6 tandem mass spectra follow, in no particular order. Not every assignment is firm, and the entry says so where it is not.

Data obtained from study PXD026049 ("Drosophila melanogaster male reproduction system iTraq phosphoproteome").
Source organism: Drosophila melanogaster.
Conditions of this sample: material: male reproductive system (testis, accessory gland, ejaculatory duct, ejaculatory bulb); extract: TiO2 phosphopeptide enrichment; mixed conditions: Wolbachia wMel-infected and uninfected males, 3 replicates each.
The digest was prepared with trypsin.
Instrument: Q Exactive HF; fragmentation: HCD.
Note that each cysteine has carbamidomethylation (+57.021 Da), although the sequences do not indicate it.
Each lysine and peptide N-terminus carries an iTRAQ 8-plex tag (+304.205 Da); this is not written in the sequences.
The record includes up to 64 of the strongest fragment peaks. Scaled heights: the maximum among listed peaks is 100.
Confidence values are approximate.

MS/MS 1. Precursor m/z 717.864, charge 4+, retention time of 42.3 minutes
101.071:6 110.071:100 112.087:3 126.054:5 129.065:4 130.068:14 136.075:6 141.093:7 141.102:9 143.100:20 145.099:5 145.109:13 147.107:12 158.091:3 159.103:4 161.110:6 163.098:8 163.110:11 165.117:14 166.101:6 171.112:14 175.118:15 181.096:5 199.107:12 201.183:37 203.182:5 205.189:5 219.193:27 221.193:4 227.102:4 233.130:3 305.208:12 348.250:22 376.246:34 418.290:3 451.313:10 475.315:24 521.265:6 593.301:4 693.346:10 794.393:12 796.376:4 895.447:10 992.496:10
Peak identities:
- 175.118: y1
- 521.265: y5
- 693.346: y7
- 794.393: y8
- 895.447: y9
- 992.496: y10
- 376.246: b1
- 475.315: b2
- 158.091: y1-NH3
- 348.250: a1
- 171.112: int(PT-CO)
- 181.096: int(PT-H2O)
- 199.107: int(PT)
- 227.102: int(PE)
- 110.071: H immonium
- 112.087: R-NH3 immonium
- 305.208: tag ion
Rank 1: AVPELLTTRS[Phospho]DTAHPTTTATSSAR, 0.30; AVPELLTTRSDT[Phospho]AHPTTTATSSAR, 0.25; AVPELLT[Phospho]TRSDTAHPTTTATSSAR, 0.15; AVPELLTT[Phospho]RSDTAHPTTTATSSAR, 0.15
Too few site-determining ions to place the modification firmly.

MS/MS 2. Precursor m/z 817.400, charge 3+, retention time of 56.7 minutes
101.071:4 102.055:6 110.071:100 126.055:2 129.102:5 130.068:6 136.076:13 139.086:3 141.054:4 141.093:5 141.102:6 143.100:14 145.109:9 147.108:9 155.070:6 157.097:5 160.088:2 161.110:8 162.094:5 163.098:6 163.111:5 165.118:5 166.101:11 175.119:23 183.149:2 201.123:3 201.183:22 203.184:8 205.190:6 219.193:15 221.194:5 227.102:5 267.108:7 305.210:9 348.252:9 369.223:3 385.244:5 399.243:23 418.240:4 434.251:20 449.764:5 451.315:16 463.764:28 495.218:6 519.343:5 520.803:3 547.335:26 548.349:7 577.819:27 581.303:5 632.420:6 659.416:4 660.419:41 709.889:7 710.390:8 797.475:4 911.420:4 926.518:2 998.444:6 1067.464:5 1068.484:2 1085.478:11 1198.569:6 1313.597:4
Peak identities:
- 175.119: y1
- 418.240: y4
- 581.303: y5
- 434.251: b1
- 547.335: b2
- 660.419: b3
- 797.475: b4
- 399.243: b4++
- 926.518: b5
- 463.764: b5++
- 577.819: b7++
- 911.420: y9-H3PO4
- 998.444: y10-H3PO4
- 1085.478: y11-H3PO4
- 1198.569: y12-H3PO4
- 1313.597: y13-H3PO4
- 519.343: a2
- 632.420: a3
- 201.123: int(IS)
- 267.108: int(HE)
- 495.218: int(HELD)
- 102.055: E immonium
- 110.071: H immonium
- 136.076: Y immonium
- 305.210: tag ion
Rank 1: ELLHELDISSSSS[Phospho]SYGSVR, 0.25; ELLHELDISSSSSS[Phospho]YGSVR, 0.25; ELLHELDISSSS[Phospho]SSYGSVR, 0.20; ELLHELDISSS[Phospho]SSSYGSVR, 0.15
Too few site-determining ions to place the modification firmly.

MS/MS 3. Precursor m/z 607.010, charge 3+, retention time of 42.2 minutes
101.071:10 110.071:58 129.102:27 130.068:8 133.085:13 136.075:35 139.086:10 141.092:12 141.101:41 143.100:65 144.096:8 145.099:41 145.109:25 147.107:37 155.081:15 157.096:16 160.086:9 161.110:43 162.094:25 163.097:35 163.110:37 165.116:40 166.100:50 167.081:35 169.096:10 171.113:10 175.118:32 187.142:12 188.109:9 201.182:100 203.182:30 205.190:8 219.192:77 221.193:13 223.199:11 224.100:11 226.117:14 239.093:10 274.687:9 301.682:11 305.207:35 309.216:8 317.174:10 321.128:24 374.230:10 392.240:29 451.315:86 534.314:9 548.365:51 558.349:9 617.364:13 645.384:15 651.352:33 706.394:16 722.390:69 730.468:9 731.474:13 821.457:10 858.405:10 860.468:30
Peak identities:
- 451.315: y1
- 548.365: y2
- 274.687: y2++
- 392.240: b1
- 534.314: b3
- 706.394: b5
- 730.468: y4-H3PO4
- 860.468: b7-H2O
- 305.207: tag ion
Rank 1: SAATAATILS[Phospho]PK, 0.55; SAATAAT[Phospho]ILSPK, 0.30; SAAT[Phospho]AATILSPK, 0.10
Too few site-determining ions to place the modification firmly.

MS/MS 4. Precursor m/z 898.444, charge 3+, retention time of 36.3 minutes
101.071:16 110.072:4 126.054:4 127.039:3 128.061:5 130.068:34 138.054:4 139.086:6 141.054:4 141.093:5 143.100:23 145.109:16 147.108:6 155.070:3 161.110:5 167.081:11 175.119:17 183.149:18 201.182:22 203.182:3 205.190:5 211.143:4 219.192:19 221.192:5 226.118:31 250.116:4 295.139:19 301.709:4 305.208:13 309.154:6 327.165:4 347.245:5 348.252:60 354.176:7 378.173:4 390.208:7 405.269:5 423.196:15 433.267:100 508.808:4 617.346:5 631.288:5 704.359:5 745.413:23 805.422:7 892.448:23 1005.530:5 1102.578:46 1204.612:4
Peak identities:
- 175.119: y1
- 390.208: y3
- 704.359: y6
- 805.422: y7
- 892.448: y8
- 1005.530: y9
- 1102.578: y10
- 433.267: b1
- 617.346: b3
- 745.413: b4
- 405.269: a1
- 309.154: int(PQT-H2O)
- 327.165: int(PQT)
- 354.176: int(QPQ)
- 101.071: Q immonium
Rank 1: QPSQPQQS[Phospho]PQTPLSTSNLSQR, 0.60; QPSQPQQSPQT[Phospho]PLSTSNLSQR, 0.35
Too few site-determining ions to place the modification firmly.

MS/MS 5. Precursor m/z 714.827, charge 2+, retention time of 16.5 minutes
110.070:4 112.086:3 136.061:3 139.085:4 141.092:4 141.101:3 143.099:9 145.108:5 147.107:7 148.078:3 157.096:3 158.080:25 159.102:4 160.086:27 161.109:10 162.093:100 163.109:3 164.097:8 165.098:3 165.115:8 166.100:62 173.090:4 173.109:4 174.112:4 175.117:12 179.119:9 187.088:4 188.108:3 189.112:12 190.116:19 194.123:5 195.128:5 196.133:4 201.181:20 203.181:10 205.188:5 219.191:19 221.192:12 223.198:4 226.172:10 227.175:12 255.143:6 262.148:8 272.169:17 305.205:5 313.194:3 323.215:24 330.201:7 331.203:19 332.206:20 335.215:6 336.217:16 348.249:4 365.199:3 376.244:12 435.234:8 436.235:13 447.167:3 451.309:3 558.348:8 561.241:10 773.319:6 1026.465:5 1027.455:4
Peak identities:
- 175.117: y1
- 272.169: y2
- 561.241: y4
- 773.319: y6
- 376.244: b1
- 255.143: y2-NH3
- 558.348: b3-H3PO4
- 348.249: a1
- 112.086: R-NH3 immonium
Rank 1: AVT[Phospho]PDCEPR, 0.90

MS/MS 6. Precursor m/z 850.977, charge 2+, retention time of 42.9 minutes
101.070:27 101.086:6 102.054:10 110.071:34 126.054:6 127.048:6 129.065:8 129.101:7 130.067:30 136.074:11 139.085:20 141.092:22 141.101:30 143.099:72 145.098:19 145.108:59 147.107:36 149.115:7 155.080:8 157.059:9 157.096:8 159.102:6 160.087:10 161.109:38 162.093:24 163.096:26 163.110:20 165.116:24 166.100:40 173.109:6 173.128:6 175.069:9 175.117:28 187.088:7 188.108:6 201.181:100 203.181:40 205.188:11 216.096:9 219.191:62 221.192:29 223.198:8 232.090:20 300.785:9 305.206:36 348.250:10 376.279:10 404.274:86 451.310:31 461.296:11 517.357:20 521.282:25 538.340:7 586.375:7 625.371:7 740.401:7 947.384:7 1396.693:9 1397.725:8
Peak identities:
- 451.310: y1
- 538.340: y2
- 625.371: y3
- 740.401: y4
- 404.274: b1
- 517.357: b2
- 586.375: b3-H2O
- 376.279: a1
- 102.054: E immonium
- 305.206: tag ion
Rank 1: VISLEDDSSK, 0.90
Protein match: ATP synthase subunit beta (ATPsynbetaL, Q8T4C4)
Residues: 299-308
Protein's organism: Drosophila melanogaster